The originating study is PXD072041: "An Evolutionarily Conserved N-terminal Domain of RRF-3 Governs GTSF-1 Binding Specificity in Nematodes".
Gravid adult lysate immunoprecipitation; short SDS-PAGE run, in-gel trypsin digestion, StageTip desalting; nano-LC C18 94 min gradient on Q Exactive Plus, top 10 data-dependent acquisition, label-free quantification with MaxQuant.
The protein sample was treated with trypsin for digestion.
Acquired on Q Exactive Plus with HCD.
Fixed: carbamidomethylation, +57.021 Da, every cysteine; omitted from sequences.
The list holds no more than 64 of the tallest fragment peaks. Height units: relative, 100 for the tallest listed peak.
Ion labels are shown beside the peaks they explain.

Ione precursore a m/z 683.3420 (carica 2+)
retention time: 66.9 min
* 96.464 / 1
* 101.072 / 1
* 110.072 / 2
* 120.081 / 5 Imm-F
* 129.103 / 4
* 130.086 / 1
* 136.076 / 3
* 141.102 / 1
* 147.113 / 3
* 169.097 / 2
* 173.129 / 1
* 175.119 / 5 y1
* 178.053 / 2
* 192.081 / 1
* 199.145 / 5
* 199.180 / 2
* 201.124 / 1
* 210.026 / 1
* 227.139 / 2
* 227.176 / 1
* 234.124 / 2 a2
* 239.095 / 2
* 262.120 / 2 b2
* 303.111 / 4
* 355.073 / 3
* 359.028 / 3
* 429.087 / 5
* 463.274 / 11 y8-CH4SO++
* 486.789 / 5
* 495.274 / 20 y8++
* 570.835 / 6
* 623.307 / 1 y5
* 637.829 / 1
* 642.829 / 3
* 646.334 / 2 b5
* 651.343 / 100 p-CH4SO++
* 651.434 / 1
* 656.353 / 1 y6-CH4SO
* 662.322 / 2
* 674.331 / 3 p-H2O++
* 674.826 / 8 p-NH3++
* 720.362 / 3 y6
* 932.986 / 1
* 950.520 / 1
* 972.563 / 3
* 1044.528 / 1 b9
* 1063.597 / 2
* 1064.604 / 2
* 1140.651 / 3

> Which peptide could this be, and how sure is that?
NFDLRPGMIM[Oxidation]R - 90%; or NFDLRPGM[Oxidation]IMR - 5%

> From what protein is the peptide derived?
S-adenosylmethionine synthase (WBGene00092819, A0A2A6BEC4, Pristionchus pacificus), residues 340 to 350.

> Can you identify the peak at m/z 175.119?
mz=175.119; ion=y1; description=the last residue (R), charge 1+